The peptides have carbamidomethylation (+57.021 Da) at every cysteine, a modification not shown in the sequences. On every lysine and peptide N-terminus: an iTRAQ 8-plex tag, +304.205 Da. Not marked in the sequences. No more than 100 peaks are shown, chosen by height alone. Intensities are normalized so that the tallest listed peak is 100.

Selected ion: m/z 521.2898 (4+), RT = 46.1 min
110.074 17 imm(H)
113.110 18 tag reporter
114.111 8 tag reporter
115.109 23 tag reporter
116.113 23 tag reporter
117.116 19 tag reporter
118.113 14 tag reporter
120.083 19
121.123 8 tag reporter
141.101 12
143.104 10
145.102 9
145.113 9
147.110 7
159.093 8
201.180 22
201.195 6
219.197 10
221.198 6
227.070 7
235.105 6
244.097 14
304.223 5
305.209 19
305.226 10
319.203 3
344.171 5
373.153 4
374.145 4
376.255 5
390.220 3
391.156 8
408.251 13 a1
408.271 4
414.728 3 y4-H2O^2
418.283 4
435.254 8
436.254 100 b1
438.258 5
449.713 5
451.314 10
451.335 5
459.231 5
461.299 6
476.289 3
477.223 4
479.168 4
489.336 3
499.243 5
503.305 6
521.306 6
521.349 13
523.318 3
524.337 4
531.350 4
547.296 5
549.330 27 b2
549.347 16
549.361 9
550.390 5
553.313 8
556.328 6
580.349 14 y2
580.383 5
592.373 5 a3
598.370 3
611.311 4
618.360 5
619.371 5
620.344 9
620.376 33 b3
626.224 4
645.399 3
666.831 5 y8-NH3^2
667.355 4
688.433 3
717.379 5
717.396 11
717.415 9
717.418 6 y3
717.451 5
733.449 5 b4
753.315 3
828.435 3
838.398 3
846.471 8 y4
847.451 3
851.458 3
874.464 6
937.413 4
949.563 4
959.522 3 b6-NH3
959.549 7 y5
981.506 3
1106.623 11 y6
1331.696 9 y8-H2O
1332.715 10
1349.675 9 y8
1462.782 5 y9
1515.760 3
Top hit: MIALQDFIEHKE, near certain, 99%
Monoisotopic mass: 2081.1441 Da; Source protein: Carbamoyl phosphate synthase arginine-specific large chain, chloroplastic (Ahy_B08g094124, A0A444Y823); Location: 1167-1178; Species: Arachis hypogaea; Stretches of unproven order: Q5-D6, K11-E12

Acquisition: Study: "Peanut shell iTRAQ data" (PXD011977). This one is from Arachis hypogaea. Digested with trypsin. Which instrument? TripleTOF 5600.